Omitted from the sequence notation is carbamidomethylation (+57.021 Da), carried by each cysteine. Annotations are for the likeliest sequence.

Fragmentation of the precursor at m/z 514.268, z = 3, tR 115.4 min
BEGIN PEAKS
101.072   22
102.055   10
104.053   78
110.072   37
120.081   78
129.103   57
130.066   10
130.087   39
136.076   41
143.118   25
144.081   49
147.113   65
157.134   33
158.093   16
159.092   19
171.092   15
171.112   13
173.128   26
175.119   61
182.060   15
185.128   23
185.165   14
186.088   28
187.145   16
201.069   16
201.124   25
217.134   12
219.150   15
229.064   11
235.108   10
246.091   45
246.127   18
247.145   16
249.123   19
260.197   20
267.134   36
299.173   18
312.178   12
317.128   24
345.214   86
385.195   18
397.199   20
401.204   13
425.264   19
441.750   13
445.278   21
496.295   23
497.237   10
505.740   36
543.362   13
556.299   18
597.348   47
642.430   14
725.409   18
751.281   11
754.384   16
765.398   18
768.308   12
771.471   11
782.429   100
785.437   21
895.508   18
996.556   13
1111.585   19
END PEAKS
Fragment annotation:
immonium Q	101.072
immonium M	104.053
immonium H	110.072
y1-17	158.093
y1	175.119
b2-17	229.064
b2	246.091
y5^2+	299.173
y2	312.178
b3	317.128
ALDT internal	401.204
y3	425.264
y4	496.295
y10^2+	556.299
y5	597.348
y6	725.409
y7-17	765.398
y7	782.429
y8	895.508
y9	996.556
y10	1111.585
Top hit: MNALDTLGQTALHR
Posterior probability: 0.99
Alternative assignments: none close
Chemical formula: C64H109N21O21S
Calculated mass: 1539.7828 Da
Explained intensity: 37%
Backbone bonds with an ion: 12 of 13
Stretches of unproven order: M1-N2

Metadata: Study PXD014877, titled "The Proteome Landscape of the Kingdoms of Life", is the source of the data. Sample details: organism: Gallus gallus; fraction: high-pH fraction 7. The peptides result from digestion with trypsin. The mass spectrometer used was Q Exactive, with HCD as the fragmentation method.